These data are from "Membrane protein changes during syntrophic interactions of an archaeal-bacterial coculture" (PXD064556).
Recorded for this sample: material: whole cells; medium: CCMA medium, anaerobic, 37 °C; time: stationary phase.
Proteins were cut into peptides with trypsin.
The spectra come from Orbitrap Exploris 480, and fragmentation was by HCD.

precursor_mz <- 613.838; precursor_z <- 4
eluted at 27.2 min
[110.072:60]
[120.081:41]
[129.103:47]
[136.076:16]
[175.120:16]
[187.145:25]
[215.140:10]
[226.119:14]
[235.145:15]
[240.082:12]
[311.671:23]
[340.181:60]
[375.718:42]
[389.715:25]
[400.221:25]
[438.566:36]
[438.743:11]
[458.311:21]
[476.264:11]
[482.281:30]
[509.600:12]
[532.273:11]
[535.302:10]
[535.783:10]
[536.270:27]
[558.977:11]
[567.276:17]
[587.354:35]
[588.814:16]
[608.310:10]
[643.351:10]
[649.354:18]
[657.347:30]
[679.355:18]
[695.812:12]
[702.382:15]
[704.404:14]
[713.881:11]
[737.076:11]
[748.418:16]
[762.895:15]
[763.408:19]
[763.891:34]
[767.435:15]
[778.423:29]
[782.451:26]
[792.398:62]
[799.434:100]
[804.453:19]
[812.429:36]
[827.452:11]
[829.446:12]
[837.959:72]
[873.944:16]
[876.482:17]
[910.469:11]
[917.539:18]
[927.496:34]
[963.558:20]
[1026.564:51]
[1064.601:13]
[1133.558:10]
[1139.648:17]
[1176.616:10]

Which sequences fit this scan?
DKAVAHGVPMGLHIVQPDEALVR (prob. 0.98)

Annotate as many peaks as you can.
ion	m/z
y7	799.434
y15²⁺	837.959
b7²⁺	340.181
H immonium	110.072
y9	1026.564
b13³⁺	438.566
y5	587.354
y8	927.496
b13²⁺	657.347
b8	778.423
internal-PMGLH	536.270
y7²⁺	400.221
b8²⁺	389.715
b6²⁺	311.671
y4	458.311
b7	679.355
internal-PMGLHI	649.354
y10	1139.648
b12²⁺	588.814
y1	175.120
y6	702.382
b2-H2O	226.119
y15-NH3²⁺	829.446
y15³⁺	558.977
b11²⁺	532.273
b14³⁺	476.264
b16²⁺	827.452
y21³⁺	737.076
b14²⁺	713.881
y8-NH3	910.469
b12	1176.616

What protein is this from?
HPCH/HPAI aldolase family protein (DVU_0343, Q72F71, Nitratidesulfovibrio vulgaris), residues 205 to 227.